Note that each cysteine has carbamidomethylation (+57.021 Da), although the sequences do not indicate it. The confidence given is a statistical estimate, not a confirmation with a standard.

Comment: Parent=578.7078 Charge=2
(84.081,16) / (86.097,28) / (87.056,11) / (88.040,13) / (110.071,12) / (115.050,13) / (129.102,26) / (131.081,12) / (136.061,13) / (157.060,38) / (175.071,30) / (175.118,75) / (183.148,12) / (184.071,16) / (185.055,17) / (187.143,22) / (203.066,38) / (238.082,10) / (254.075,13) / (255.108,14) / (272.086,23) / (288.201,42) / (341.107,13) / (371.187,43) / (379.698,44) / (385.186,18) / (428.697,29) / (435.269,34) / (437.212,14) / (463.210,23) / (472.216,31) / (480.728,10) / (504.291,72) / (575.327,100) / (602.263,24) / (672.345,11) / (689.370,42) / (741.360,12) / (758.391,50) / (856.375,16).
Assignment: SDS(ph)NAS(ph)FLR (prob. 0.90) / S(ph)DSNAS(ph)FLR (prob. 0.05)
The fragments leave the site open.
Elemental formula: C41H67N13O22P2; Monoisotopic mass: 1155.3999 Da; Mass error: +1.0 ppm; Bond coverage: 5 of 8; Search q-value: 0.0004; Precursor neutral mass: 1155.401 Da; Order not shown by the fragments: S1-D2, S3-A5
Fragment annotation (first sequence): [(86.097, "immonium L/I"), (87.056, "immonium N"), (88.040, "immonium D"), (175.071, "a2"), (175.118, "y1"), (185.055, "b2-H2O"), (203.066, "b2"), (272.086, "b3-H3PO4"), (288.201, "y2"), (435.269, "y3"), (504.291, "y4-H3PO4"), (575.327, "y5-H3PO4"), (602.263, "y4"), (689.370, "y6-H3PO4"), (856.375, "y7-H3PO4")]

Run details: Species in the dataset: Macaca mulatta and Rattus norvegicus. Protein cleavage by trypsin. Acquisition was done on Q Exactive.